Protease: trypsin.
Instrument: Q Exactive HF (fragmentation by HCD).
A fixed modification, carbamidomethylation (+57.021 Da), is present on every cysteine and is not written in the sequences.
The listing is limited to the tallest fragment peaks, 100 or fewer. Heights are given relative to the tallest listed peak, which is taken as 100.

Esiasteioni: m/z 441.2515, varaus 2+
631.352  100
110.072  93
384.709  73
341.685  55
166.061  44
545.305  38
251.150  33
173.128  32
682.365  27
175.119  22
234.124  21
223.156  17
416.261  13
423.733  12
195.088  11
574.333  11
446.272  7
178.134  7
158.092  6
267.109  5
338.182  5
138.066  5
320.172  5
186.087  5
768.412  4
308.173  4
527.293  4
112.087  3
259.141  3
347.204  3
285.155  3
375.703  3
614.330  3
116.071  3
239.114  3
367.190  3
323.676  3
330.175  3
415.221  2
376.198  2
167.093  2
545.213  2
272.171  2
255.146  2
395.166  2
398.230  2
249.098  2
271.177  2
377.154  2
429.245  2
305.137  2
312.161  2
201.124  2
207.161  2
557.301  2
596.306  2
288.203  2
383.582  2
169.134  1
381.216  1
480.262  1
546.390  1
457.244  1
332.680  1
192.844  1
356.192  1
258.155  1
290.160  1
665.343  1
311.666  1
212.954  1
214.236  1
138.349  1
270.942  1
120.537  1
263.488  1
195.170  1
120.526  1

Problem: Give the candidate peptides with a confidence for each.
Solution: IHGQVATR (prob. 99%)

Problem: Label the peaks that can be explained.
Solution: 110.072 -> Imm-H, 112.087 -> Imm-R-NH3, 158.092 -> y(1)-NH3, 167.093 -> int(HG-CO), 175.119 -> y(1), 186.087 -> int(GQ), 195.088 -> int(HG), 223.156 -> a(2), 251.150 -> b(2), 258.155 -> y(2)-H2O, 259.141 -> y(2)-NH3, 285.155 -> int(GQV), 290.160 -> b(3)-H2O, 308.173 -> b(3), 330.175 -> y(3)-NH3, 347.204 -> y(3), 356.192 -> int(GQVA), 375.703 -> y(7)-H2O++, 376.198 -> y(7)-NH3++, 384.709 -> y(7)++, 429.245 -> y(4)-NH3, 446.272 -> y(4), 557.301 -> y(5)-NH3, 574.333 -> y(5), 614.330 -> y(6)-NH3, 631.352 -> y(6), 768.412 -> y(7)

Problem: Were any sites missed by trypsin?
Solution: It has none.

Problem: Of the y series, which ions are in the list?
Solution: y1, y3, y4, y5, y6 and y7.